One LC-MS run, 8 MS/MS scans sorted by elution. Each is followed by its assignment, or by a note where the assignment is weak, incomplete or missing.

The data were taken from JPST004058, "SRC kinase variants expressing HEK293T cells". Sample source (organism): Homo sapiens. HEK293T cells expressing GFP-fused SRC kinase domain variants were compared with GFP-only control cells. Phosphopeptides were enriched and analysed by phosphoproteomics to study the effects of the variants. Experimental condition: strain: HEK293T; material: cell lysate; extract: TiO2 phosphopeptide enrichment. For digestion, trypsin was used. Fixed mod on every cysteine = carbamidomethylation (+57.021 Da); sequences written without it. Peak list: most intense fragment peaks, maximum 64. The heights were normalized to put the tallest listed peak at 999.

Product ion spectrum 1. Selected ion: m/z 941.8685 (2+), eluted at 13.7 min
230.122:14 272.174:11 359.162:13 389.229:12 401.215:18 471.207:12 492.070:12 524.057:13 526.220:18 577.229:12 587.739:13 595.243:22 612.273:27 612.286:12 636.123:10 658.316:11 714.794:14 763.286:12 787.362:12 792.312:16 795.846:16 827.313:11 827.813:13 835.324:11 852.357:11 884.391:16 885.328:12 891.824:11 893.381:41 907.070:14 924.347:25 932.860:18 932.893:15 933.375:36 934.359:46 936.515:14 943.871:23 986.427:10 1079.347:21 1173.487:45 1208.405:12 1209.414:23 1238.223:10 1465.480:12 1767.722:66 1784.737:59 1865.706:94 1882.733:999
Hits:
#1 QTAGQGS(ph)PCEEQEEPR	0.90
PTMs: phosphorylation on S7 | Theoretical neutral mass: 1881.7200 Da | Precursor error: +1.3 ppm | Protein: Histone-lysine N-methyltransferase 2D (KMT2D, O14686) | Order not fixed by the main ion series: Q1-T2, A3-G4, Q5-S7, P8-E10, Q12-E13, P15-R16
Ion assignments:
272.174,y2
401.215,y3
658.316,y5
787.362,y6
1173.487,y9
763.286,y12++
827.313,y14++
612.273,b7-H3PO4
1079.347,b10-NH3
1208.405,b11-NH3
932.860,prec-H2O++
1882.733,prec
827.813,y14++ M+1

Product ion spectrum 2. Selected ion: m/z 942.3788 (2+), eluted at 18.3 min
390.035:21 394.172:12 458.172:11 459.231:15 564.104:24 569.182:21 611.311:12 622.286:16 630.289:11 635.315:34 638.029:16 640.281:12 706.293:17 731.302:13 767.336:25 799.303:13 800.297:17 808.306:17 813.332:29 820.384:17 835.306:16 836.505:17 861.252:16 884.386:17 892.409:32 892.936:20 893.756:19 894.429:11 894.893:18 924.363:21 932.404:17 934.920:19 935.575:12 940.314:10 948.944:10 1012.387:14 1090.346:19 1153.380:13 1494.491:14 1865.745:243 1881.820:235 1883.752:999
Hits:
#1 EEQSGHS(ph)GEEVQLCSK	0.45
#2 EEQS(ph)GHSGEEVQLCSK	0.15
Ion assignments (best match):
394.172,y3
635.315,y5
813.332,y14++
1883.752,prec

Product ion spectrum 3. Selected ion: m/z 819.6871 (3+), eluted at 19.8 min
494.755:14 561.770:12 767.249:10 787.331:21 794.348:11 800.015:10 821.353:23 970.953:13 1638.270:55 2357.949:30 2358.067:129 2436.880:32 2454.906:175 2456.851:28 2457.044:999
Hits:
#1 VPAQCTVPSHPQST(ph)PVHS(ph)PDR	0.20
#2 VPAQCTVPSHPQS(ph)TPVHS(ph)PDR	0.10
#3 VPAQCTVPS(ph)HPQSTPVHS(ph)PDR	0.10
#4 VPAQCT(ph)VPSHPQSTPVHS(ph)PDR	0.10
Ion assignments (best match):
2357.949,y20
2457.044,prec

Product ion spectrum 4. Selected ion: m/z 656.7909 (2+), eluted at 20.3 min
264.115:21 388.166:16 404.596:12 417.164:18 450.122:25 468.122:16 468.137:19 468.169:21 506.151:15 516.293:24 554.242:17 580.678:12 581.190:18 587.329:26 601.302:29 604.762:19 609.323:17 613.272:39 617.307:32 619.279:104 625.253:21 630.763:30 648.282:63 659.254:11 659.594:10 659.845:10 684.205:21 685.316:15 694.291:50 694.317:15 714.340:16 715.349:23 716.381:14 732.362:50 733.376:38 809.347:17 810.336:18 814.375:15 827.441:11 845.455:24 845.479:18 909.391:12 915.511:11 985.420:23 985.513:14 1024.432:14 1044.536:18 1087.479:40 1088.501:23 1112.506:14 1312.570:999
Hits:
#1 SHY(ph)LLNESNR	0.98
PTMs: phosphorylation on Y3 | Theoretical neutral mass: 1311.5609 Da | Precursor error: +4.8 ppm | Protein: Histone-lysine N-methyltransferase NSD3 (NSD3, Q9BZ95) | Order not fixed by the main ion series: H2-Y3, N6-S8, N9-R10
Ion assignments:
619.279,y5
732.362,y6
845.455,y7
613.272,y9++
468.122,b3
694.291,b5
1024.432,b8
714.340,y6-H2O
715.349,y6-NH3
827.441,y7-H2O
604.762,y9-NH3++
450.122,b3-H2O
648.282,prec-NH3++
1312.570,prec

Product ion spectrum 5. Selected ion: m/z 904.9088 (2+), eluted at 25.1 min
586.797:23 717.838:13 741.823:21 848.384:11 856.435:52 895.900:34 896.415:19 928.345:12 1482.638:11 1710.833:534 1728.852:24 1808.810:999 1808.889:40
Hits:
#1 (ac)-AAAAPDS(ph)RVSEEENLK	0.40
#2 (ac)-AAAAPDSRVS(ph)EEENLK	0.20
Ion assignments (best match):
848.384,y7
1482.638,y12
741.823,y12++
586.797,y10-H3PO4++
895.900,prec-H2O++
1808.810,prec

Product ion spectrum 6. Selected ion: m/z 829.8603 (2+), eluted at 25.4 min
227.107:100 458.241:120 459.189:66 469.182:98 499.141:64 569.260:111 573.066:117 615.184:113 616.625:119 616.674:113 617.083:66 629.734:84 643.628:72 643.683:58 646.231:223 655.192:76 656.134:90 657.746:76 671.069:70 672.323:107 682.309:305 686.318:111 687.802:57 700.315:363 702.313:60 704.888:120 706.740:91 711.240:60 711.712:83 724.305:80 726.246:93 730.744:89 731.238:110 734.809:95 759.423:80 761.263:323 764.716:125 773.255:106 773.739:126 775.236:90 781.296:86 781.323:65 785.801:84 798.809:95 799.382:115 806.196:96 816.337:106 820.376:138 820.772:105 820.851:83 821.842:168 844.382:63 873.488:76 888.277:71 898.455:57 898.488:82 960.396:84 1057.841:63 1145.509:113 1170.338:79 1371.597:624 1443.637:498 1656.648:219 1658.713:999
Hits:
#1 SEAPESVVVDY(ph)NNR	0.90
PTMs: phosphorylation on Y11 | Theoretical neutral mass: 1657.6985 Da | Precursor error: +4.5 ppm | Protein: Zinc finger and BTB domain-containing protein 10 (ZBTB10, Q96DT7) | Order not fixed by the main ion series: S1-A3, P4-E5, S6-V7, Y11-R14
Ion assignments:
646.231,y4
761.263,y5
1145.509,y9
1371.597,y11
700.315,b7
799.382,b8
898.455,b9
682.309,b7-H2O
672.323,a7
820.851,prec-H2O++
1658.713,prec

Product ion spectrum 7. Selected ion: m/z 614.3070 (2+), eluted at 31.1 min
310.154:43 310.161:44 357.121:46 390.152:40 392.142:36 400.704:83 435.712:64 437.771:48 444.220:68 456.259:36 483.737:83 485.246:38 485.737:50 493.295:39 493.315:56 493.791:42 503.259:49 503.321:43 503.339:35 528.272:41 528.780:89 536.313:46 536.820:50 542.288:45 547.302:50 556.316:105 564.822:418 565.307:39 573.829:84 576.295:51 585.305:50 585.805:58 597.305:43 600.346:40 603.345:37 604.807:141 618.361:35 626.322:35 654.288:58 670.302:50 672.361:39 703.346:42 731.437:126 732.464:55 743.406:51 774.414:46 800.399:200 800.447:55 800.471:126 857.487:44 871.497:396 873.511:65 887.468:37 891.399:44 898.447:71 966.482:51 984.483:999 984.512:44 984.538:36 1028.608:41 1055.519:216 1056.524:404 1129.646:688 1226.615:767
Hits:
#1 TAAPSPSLLY(ph)K	0.99
PTMs: phosphorylation on Y10 | Theoretical neutral mass: 1226.5948 Da | Precursor error: +3.8 ppm | Protein: Death-inducer obliterator 1 (DIDO1, Q9BTC0) | Order not fixed by the main ion series: T1-A2, S7-K11
Ion assignments:
703.346,y5
800.399,y6
400.704,y6++
444.220,y7++
984.483,y8
1055.519,y9
966.482,y8-H2O
483.737,y8-H2O++

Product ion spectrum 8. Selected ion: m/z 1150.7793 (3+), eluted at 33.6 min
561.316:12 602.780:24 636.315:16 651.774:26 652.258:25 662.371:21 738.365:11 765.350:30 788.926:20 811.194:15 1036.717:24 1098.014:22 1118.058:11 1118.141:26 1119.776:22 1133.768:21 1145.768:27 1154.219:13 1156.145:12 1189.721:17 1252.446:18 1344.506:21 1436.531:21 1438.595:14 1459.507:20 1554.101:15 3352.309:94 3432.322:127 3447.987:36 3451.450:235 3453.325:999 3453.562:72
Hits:
#1 STGVSFWTQDS(ph)DENEQEQQSDTEEGS(ph)NKK	0.15
#2 STGVSFWTQDS(ph)DENEQEQQS(ph)DTEEGSNKK	0.15
#3 STGVSFWT(ph)QDSDENEQEQQSDTEEGS(ph)NKK	0.05
#4 STGVSFWT(ph)QDSDENEQEQQS(ph)DTEEGSNKK	0.05
Ion assignments (best match):
651.774,y11++
1436.531,y23++
765.350,b7
602.780,y11-H3PO4++
1554.101,y26-H3PO4++